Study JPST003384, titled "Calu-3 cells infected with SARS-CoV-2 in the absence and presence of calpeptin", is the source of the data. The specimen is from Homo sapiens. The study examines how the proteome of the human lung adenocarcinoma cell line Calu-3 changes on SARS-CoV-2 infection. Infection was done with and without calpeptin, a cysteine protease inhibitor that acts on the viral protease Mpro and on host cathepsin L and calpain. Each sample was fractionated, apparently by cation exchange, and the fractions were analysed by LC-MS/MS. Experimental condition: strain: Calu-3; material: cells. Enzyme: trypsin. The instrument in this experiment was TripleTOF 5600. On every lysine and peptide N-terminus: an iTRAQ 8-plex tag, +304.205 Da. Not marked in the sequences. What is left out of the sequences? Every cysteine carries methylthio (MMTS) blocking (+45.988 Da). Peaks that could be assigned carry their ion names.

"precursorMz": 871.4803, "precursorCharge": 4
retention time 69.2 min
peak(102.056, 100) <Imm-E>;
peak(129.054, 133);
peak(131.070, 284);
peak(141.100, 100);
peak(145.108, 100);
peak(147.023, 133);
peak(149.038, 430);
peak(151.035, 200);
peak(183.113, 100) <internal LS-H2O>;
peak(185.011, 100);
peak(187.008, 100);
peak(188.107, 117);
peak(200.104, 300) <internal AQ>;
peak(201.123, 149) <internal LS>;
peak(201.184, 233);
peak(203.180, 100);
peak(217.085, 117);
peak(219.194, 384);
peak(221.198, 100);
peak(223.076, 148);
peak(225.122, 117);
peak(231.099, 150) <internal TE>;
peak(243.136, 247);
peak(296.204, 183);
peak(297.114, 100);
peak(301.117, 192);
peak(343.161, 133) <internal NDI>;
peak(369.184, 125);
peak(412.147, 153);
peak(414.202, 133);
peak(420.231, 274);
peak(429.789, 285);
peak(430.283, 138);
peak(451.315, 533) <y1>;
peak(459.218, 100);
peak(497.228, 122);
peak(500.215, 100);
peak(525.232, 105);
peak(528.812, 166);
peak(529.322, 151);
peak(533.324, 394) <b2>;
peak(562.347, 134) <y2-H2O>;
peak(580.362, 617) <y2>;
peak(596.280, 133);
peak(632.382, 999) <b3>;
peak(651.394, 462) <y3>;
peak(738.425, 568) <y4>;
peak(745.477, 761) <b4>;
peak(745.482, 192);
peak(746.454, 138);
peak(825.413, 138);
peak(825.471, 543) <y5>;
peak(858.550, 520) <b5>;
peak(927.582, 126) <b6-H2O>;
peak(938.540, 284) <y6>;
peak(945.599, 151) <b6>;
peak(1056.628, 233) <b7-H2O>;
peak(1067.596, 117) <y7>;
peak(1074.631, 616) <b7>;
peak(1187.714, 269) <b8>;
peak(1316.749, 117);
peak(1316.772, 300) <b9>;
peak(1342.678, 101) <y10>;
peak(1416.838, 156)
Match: DLVLLSEIEVAQANDIISSTEISSAEK
Probability: 0.99
Not ruled out: none in contention
Mods: only the fixed ones; Chemical formula: C137[13C]14H256N36[15N]2O54; Calculated monoisotopic mass: 3481.8864 Da; Error: +1.6 ppm; Backbone bonds with an ion: 16 of 26; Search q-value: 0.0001; Taxon: Homo sapiens; Stretches of unproven order: D1-L2, V10-I17, S18-T20